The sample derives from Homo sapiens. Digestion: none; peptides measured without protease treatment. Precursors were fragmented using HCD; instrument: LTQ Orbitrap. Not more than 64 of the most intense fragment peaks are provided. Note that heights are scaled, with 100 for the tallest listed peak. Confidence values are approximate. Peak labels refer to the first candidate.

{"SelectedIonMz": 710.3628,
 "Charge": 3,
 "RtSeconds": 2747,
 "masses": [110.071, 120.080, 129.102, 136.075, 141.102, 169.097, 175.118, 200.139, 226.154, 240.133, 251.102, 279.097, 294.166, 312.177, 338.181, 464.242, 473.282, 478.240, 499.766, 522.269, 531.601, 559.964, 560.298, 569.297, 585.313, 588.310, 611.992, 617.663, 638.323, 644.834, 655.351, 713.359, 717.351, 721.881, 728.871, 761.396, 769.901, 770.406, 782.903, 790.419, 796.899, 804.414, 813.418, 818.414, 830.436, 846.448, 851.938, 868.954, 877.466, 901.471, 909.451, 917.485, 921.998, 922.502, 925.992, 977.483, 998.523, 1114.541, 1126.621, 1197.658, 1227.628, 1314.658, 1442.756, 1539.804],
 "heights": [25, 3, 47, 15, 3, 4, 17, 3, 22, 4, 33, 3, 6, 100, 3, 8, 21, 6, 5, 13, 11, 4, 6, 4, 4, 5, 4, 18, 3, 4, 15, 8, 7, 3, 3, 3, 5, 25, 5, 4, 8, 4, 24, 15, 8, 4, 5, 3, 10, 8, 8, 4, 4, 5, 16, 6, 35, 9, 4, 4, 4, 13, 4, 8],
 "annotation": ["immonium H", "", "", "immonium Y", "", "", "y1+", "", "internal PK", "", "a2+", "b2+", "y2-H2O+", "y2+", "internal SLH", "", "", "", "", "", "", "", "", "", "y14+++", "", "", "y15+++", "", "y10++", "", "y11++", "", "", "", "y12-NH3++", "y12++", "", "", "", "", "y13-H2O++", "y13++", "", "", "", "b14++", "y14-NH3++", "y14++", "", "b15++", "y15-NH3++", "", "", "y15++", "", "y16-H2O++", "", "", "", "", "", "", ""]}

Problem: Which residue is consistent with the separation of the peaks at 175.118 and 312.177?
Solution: It works out to 137.059, which fits histidine (H) (residue mass 137.059).

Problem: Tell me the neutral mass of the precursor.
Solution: 2128.067 Da, found by subtracting 1.00728 from the m/z and multiplying the difference by 3.

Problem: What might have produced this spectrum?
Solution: DYPKSLHMYANRLLDHR
Posterior probability: 0.99